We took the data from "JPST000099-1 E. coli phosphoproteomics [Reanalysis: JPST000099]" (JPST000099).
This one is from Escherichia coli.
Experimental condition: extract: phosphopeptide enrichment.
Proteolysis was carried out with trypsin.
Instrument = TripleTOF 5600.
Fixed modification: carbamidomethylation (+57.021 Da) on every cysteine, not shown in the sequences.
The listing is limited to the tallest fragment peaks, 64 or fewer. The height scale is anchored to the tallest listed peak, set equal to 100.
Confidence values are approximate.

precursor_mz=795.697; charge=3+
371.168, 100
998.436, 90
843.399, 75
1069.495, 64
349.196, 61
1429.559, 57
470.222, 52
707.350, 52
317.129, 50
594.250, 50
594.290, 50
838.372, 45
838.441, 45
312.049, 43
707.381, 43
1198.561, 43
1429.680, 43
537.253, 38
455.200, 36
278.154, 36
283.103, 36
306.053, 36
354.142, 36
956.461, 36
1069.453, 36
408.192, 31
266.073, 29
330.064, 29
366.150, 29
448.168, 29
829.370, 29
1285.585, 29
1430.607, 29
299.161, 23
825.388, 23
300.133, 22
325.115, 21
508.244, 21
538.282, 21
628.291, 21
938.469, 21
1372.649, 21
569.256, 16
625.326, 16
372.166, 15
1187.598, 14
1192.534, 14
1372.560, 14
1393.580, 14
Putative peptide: NGQAVGTNTIGSSEACMLGGMAMK
Estimated confidence: probable
Molecular formula: C94H161N29O35S4 | Calculated mass: 2384.0593 Da | Explained intensity: 41% | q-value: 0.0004 | Precursor neutral mass: 2384.069 Da | Stretches of unproven order: N1-Q3, V5-T9, S12-E14, C16-M17, L18-G19, G20-M21, M23-K24
Annotated peaks:
278.154 → y2
283.103 → b3-17
300.133 → b3
317.129 → internal GGMA
349.196 → y3
354.142 → b4-17
371.168 → b4
537.253 → y5
707.350 → y7
825.388 → b9-18
843.399 → b9
938.469 → b10-18
956.461 → b10
998.436 → y9
1069.453 → y10
1372.560 → y13